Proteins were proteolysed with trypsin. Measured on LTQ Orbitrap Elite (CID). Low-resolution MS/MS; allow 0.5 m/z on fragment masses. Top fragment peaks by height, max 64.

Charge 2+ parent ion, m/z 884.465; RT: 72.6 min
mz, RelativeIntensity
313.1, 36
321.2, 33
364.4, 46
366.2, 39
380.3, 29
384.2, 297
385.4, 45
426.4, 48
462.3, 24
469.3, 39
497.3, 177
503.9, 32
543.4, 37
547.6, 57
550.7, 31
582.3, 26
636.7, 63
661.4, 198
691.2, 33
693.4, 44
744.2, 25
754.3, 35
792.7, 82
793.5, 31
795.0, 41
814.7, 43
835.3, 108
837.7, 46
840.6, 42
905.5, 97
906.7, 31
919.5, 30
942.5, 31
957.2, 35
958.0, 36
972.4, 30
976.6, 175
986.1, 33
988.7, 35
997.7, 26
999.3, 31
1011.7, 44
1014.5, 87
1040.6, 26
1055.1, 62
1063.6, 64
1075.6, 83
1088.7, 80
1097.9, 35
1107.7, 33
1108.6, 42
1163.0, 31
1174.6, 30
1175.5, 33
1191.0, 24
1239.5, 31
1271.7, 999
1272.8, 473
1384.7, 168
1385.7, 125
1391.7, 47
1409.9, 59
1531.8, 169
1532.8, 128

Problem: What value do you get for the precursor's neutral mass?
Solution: It comes to 1766.915 Da, via (m/z − 1.00728) × 2.

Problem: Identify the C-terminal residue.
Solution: Arginine (R)

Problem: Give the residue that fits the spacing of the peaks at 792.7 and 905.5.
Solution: With a residue mass of 113.1, leucine or isoleucine (L/I) matches the gap of 112.8.

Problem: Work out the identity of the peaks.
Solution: [(661.4, "y6"), (976.6, "y9 +ISD"), (1075.6, "y10 +V"), (1174.6, "y11 +V"), (1271.7, "y12 +P"), (1384.7, "y13 +L"), (1531.8, "y14 +F"), (835.3, "y15²⁺ +H"), (384.2, "b3 +VHF"), (497.3, "b4 +L"), (693.4, "b6 +PV"), (792.7, "b7 +V"), (905.5, "b8 +I"), (1107.7, "b10 +SD"), (1409.9, "b13 +NGM"), (366.2, "b3-H2O"), (1391.7, "b13-H2O"), (469.3, "a4"), (385.4, "b3 M+1"), (793.5, "b7 M+1"), (1272.8, "y12 M+1"), (1385.7, "y13 M+1"), (1532.8, "y14 M+1")]

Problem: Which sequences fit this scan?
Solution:
1) VHFLPVVISDNGMPSR | 0.99